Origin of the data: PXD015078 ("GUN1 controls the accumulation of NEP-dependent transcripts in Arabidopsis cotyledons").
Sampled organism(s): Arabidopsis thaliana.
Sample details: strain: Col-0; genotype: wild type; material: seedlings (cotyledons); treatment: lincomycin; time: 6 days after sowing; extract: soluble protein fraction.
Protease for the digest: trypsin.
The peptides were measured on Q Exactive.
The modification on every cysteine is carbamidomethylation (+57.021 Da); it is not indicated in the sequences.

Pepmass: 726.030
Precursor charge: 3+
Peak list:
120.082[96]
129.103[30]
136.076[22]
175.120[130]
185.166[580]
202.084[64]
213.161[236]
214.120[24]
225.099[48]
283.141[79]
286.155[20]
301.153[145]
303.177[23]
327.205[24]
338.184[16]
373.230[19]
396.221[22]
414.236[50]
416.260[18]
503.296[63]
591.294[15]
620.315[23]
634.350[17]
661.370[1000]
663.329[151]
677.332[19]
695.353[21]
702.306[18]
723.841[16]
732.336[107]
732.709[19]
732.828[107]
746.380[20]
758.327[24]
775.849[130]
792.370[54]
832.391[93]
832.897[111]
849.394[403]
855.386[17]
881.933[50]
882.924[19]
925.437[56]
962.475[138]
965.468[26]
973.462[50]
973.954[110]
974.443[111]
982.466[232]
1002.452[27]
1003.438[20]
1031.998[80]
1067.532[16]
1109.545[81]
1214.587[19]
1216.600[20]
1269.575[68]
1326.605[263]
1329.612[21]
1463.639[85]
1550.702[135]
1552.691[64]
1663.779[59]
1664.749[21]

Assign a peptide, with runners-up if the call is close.
IVNSVISHGCFLGECSIQR - 0.99

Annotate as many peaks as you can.
120.082 Imm-F, 175.120 y1, 185.166 a2, 202.084 int. NS, 213.161 b2, 214.120 int. VN, 225.099 int. SH, 283.141 int. VNS-H2O, 286.155 y2-NH3, 301.153 int. VNS, 303.177 y2, 327.205 b3, 338.184 int. ISH, 396.221 b4-H2O, 414.236 b4, 416.260 y3, 503.296 y4, 663.329 y5, 732.336 y12^2, 775.849 y13^2, 792.370 y6, 832.391 y14^2, 832.897 y14^2 isotope, 849.394 y7, 881.933 y15^2, 925.437 y16^2, 962.475 y8, 973.462 y17-H2O^2, 973.954 y17-NH3^2, 982.466 y17^2, 1031.998 y18^2, 1067.532 b10, 1109.545 y9, 1214.587 b11, 1269.575 y10, 1326.605 y11, 1463.639 y12, 1550.702 y13, 1663.779 y14